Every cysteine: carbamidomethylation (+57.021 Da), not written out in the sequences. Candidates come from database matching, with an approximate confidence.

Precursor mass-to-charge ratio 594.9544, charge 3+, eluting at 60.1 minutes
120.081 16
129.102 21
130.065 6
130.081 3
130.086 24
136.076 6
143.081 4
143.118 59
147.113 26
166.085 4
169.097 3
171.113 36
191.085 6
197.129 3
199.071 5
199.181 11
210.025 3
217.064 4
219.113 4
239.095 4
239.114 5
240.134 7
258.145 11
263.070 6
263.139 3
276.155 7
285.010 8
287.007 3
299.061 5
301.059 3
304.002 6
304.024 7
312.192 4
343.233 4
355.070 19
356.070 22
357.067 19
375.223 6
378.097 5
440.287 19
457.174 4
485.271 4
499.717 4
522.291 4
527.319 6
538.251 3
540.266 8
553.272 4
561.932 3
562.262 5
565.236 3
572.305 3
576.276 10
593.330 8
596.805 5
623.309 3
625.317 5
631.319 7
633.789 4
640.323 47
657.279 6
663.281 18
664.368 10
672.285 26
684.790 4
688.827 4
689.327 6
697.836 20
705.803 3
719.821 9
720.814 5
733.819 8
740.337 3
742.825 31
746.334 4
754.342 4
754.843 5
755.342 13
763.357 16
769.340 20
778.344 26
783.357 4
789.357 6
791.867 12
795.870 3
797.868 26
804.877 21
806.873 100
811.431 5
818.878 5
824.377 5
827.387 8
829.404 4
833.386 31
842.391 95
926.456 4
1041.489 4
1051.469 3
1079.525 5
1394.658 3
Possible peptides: unassigned

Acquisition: Taxonomy: Homo sapiens. Recorded for this sample: material: oocyte (single cell); time: germinal vesicle stage; treatment: none (immature). The digest was prepared with trypsin. Measured on Q Exactive HF (HCD).